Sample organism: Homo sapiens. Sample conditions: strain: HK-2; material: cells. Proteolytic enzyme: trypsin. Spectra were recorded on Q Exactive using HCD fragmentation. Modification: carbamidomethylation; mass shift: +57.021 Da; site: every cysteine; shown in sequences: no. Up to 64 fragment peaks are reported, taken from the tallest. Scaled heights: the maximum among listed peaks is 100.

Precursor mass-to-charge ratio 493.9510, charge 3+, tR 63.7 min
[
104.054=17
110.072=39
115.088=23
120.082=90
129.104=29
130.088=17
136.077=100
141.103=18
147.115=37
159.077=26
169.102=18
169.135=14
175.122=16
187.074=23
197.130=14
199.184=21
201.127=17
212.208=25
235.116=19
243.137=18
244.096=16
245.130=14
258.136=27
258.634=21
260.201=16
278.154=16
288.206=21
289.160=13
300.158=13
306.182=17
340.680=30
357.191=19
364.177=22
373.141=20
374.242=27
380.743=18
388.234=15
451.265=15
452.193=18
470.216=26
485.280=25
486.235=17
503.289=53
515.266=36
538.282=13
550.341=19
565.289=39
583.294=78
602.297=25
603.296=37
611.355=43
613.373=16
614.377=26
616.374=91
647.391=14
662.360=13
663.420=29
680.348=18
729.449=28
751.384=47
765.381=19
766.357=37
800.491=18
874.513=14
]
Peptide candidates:
#1 SGSHTLPALLENLK (0.99)
Modifications: none
Species: Homo sapiens
Observed mass: 1478.831 Da
Peptide ends: one end was not made by the enzyme
Residues the ladder does not order: S1-L6
Fragment assignments:
- 616.374: y5
- 583.294: b6
- 503.289: y4
- 751.384: b8
- 110.072: imm H
- 565.289: b6-H2O
- 147.115: y1
- 340.680: b7++
- 129.104: y1-H2O
- 729.449: y6
- 374.242: y3
- 485.280: y4-H2O
- 800.491: y7
- 243.137: y4-H2O++
- 680.348: b7
- 452.193: b5-H2O
- 130.088: y1-NH3
- 260.201: y2